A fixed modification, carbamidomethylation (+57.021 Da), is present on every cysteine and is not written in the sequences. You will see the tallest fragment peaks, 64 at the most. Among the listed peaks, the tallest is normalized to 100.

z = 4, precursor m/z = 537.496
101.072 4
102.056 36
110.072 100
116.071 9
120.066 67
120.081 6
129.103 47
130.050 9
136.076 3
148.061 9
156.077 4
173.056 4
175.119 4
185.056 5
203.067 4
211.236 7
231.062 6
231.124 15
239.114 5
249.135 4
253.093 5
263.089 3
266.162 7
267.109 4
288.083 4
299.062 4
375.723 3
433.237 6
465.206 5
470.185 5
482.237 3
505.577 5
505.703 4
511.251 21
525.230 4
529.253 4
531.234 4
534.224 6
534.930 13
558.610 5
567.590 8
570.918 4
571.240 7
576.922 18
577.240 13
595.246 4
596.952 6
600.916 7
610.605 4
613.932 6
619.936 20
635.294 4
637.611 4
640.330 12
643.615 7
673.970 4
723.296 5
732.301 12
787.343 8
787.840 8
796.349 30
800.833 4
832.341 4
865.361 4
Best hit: KHTDKDGHHDASFDHEAVT
Estimated probability: 90%
Modifications: none
Molecular formula: C90H131N29O33
Monoisotopic mass: 2145.9464 Da
Bonds covered: 7 of 18
Source protein: Reticulocalbin-3 (BOX15_Mlig024316g1, A0A267GP25)
Location: 38-56
Organism: Macrostomum lignano
Observed mass: 2145.955 Da
Order taken from the database: K1-H2, T3-D4, K5-D14
Fragment ions:
y1-H2O 102.056
H immonium 110.072
y1 120.066
F immonium 120.081
int(DG) 173.056
int(HT) 239.114
b2-NH3 249.135
int(HD) 253.093
b2 266.162
int(HE) 267.109
b4-NH3 465.206
b4 482.237
b14^3 531.234
b15^3 576.922
b16^3 619.936
b17^3 643.615
b14-H2O^2 787.343
b14-NH3^2 787.840
b14^2 796.349

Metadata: Sample: Macrostomum lignano. Conditions of this sample: strain: DV1; material: tail tissue; extract: deglycosylated. Proteins were cut into peptides with Lys-N. The mass spectrometer used was Q Exactive, with HCD as the fragmentation method.